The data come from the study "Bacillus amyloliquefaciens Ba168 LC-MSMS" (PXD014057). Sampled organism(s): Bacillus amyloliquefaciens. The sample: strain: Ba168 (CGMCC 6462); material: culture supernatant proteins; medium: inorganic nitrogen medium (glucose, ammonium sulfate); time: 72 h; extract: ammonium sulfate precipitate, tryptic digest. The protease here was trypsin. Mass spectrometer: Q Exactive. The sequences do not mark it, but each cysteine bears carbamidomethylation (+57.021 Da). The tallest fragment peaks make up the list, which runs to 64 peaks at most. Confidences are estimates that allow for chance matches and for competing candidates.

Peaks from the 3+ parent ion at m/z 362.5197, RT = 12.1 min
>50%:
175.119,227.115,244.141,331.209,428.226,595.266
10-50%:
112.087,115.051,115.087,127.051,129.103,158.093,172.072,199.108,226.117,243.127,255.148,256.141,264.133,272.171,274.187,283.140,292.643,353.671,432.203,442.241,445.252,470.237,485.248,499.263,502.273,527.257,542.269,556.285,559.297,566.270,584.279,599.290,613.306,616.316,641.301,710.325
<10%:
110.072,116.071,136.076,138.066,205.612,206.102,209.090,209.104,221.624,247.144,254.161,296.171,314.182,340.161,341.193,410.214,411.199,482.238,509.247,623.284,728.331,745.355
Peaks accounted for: {"Imm-R-NH3": 112.087, "int(GG)": 115.051, "y1-NH3": 158.093, "int(GN)": 172.072, "y1": 175.119, "b2-NH3": 227.115, "y5-NH3^2": 243.127, "b2": 244.141, "int(RP)": 254.161, "b5^2": 264.133, "y2": 274.187, "b6^2": 292.643, "y3-NH3": 314.182, "y3": 331.209, "b3": 341.193, "y4-NH3": 428.226, "a4": 442.241, "y4": 445.252, "b4": 470.237, "y5-NH3": 485.248, "a5": 499.263, "y5": 502.273, "b5-H2O": 509.247, "b5": 527.257, "y6-NH3": 542.269, "a6": 556.285, "y6": 559.297, "b6-H2O": 566.270, "b6": 584.279, "y7-NH3": 599.290, "a7": 613.306, "y7": 616.316, "b7-H2O": 623.284, "b7": 641.301, "y8-NH3": 728.331, "y8": 745.355}
Ranking:
1) SRPEGGGNGVR, probability 99%
Modified residues: none
Formula: C42H72N18O16
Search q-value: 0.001
Observed mass: 1084.537 Da
Termini: one end was not made by the enzyme